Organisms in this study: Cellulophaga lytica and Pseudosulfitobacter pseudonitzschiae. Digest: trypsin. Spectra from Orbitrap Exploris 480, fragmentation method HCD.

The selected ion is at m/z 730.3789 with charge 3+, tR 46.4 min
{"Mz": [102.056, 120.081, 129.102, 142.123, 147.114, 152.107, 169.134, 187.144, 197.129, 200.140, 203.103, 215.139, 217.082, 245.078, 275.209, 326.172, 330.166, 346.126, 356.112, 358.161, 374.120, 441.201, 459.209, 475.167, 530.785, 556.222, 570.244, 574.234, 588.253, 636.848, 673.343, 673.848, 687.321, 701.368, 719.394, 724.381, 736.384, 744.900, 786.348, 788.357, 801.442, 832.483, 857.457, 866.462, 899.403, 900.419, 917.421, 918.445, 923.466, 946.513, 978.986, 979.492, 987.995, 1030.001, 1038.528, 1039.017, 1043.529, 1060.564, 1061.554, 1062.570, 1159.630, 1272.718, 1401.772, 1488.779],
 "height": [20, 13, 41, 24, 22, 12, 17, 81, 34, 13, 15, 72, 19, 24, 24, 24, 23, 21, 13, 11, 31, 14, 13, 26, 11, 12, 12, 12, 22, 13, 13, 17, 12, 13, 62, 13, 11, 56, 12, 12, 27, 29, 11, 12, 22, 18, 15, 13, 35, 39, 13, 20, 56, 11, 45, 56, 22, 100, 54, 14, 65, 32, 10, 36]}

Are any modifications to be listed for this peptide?
None.

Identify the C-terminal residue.
K = lysine.

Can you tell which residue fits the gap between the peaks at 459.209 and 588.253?
The distance between the peaks is 129.044, which fits the residue mass of glutamate (E), 129.043.

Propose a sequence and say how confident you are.
LTEDEISELVNNLSEEVKK
Assignment confidence: 99%

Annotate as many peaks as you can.
147.114: y1
275.209: y2
719.394: y6
832.483: y7
946.513: y8
1060.564: y9
530.785: y9²⁺
1159.630: y10
1272.718: y11
1401.772: y12
1488.779: y13
744.900: y13²⁺
801.442: y14²⁺
923.466: y16²⁺
987.995: y17²⁺
1038.528: y18²⁺
215.139: b2
459.209: b4
588.253: b5
788.357: b7
917.421: b8
129.102: y1-H2O
1043.529: y9-NH3
736.384: y13-NH3²⁺
857.457: y15-NH3²⁺
978.986: y17-H2O²⁺
979.492: y17-NH3²⁺
1030.001: y18-NH3²⁺
197.129: b2-H2O
326.172: b3-H2O
441.201: b4-H2O
570.244: b5-H2O
899.403: b8-H2O
187.144: a2
724.381: prec-H2O³⁺
217.082: int. SE
245.078: int. ED
330.166: int. EIS
346.126: int. TED
356.112: int. EDE-H2O
358.161: int. DEI
374.120: int. EDE
475.167: int. TEDE
102.056: Imm-E